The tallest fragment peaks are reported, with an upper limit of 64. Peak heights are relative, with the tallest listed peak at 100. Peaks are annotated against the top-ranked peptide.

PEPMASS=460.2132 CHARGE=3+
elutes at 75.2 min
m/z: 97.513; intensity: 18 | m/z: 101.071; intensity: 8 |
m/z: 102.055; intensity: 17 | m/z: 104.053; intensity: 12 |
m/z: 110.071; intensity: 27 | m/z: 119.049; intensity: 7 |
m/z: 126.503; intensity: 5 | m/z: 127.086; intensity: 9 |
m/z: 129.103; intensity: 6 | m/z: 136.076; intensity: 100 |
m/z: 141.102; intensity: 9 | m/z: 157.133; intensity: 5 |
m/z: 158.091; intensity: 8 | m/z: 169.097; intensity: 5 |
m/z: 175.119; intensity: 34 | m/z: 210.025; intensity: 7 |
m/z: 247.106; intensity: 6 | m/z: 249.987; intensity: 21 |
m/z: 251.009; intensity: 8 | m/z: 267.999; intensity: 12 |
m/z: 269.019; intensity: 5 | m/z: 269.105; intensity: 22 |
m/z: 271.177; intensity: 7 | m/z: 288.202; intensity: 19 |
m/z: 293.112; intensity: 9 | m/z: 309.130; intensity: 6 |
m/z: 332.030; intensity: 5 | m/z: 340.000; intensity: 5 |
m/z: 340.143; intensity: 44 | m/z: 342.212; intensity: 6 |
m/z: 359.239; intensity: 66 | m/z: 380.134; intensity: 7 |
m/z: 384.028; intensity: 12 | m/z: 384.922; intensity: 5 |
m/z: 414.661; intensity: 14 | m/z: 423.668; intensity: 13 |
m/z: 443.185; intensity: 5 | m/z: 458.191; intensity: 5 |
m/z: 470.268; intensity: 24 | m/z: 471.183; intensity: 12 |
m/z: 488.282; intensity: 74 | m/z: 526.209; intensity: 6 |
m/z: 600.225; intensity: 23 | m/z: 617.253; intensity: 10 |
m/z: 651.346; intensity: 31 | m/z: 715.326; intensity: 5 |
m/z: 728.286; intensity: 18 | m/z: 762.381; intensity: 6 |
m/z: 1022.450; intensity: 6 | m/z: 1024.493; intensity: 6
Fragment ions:
175.119: y1
288.202: y2
359.239: y3
488.282: y4
651.346: y5
340.143: b3
471.183: b4
600.225: b5
728.286: b6
158.091: y1-NH3
271.177: y2-NH3
342.212: y3-NH3
470.268: y4-H2O
762.381: y6-NH3
1022.450: y8-NH3
269.105: internal MH
293.112: internal YE
526.209: internal HMEQ
101.071: immonium Q
102.055: immonium E
104.053: immonium M
110.071: immonium H
136.076: immonium Y
Match: AMHMEQYEALR
Confidence: 0.99
PTMs: none
Molecular formula: C58H91N17O18S2
Theoretical neutral mass: 1377.6169 Da
Precursor mass error: +0.6 ppm
Intensity explained: 72%
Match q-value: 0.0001

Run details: Organisms in this study: Leishmania tarentolae and Trypanosoma cruzi cruzi. Digested with trypsin. Data acquired on Q Exactive.